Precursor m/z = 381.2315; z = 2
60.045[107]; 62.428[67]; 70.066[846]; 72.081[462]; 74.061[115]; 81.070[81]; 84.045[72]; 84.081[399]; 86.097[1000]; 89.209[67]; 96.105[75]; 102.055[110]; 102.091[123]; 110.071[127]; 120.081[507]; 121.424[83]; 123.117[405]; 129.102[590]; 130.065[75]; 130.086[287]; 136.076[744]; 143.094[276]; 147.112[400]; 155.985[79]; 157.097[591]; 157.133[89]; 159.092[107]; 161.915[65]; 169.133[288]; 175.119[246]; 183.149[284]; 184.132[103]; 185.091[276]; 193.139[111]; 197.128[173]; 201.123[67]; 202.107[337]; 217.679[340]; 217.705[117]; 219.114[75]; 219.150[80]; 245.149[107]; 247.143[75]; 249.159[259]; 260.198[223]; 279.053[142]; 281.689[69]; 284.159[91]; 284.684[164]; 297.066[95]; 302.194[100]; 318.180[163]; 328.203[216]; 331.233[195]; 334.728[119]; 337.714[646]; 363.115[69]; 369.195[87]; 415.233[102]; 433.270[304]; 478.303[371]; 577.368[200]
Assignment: SPVFALK
Reliability: firm
Formula: C37H60N8O9; Explained intensity: 57%; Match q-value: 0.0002; From protein: Targeting protein for Xklp2 (Tpx2, A2APB8); Location: 486-492; Protein's organism: Mus musculus; Measured neutral mass: 760.448 Da; Order not fixed by the main ion series: none
Peaks accounted for: [(147.112, "y1"), (260.198, "y2"), (331.233, "y3"), (478.303, "y4"), (577.368, "y5"), (337.714, "y6++"), (185.091, "b2"), (284.159, "b3"), (129.102, "y1-H2O"), (130.086, "y1-NH3"), (60.045, "a1"), (157.097, "a2"), (169.133, "internal PV-CO"), (197.128, "internal PV"), (219.114, "internal FA"), (219.150, "internal VF-CO"), (247.143, "internal VF"), (318.180, "internal VFA"), (415.233, "internal PVFA"), (70.066, "immonium P"), (72.081, "immonium V"), (84.081, "immonium K-NH3"), (86.097, "immonium L/I"), (120.081, "immonium F")]

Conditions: The sample derives from Mus musculus. Conditions of this sample: strain: NRAS-mutated mouse melanoma cells; material: cultured melanoma cells; medium: HAM F-12 with 10% fetal bovine serum; extract: anti-ARAF immunoprecipitation, on-bead tryptic digest. Enzyme used for proteolysis: trypsin. Which instrument and fragmentation? Q Exactive HF-X and HCD.